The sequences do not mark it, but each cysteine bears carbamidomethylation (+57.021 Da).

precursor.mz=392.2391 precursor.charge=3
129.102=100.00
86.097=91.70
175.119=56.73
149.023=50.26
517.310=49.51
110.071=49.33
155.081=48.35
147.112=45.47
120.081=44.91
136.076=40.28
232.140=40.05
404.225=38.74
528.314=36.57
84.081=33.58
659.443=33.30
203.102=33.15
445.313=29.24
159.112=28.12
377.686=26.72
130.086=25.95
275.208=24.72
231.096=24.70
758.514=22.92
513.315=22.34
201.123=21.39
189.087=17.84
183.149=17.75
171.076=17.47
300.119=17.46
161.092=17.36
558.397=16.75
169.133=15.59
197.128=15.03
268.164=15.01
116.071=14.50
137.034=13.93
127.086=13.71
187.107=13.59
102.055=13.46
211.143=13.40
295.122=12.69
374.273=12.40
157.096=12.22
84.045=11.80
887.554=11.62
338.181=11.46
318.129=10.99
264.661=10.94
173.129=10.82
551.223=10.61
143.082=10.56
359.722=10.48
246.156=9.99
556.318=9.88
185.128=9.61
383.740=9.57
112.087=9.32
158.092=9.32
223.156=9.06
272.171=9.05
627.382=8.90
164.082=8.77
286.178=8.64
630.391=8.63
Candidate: VSTEVTLAVKK
Match probability: 0.99
Molecular formula: C52H95N13O17
Calculated mass: 1173.6969 Da
Precursor error: -1.2 ppm
Bonds covered: 9 of 10
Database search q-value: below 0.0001
Order not shown by the fragments: V1-S2
Matched peaks: imm E-H2O = 84.045 | imm K-NH3 = 84.081 | imm L/I = 86.097 | imm E = 102.055 | y1-H2O = 129.102 | y1-NH3 = 130.086 | y1 = 147.112 | a2 = 159.112 | b2 = 187.107 | y2 = 275.208 | internal STE-H2O = 300.119 | internal STE = 318.129 | y3 = 374.273 | y4 = 445.313 | y5 = 558.397 | y6 = 659.443 | y7 = 758.514 | y8 = 887.554

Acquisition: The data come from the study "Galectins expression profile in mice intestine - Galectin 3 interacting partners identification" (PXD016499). organism=Mus musculus. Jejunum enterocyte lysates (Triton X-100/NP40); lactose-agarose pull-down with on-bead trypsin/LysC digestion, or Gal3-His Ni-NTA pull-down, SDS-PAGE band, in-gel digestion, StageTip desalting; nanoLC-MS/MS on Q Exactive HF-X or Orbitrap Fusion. The sample: strain: C57BL/6; material: jejunum enterocytes. Digestion was done with trypsin. Acquired with HCD fragmentation.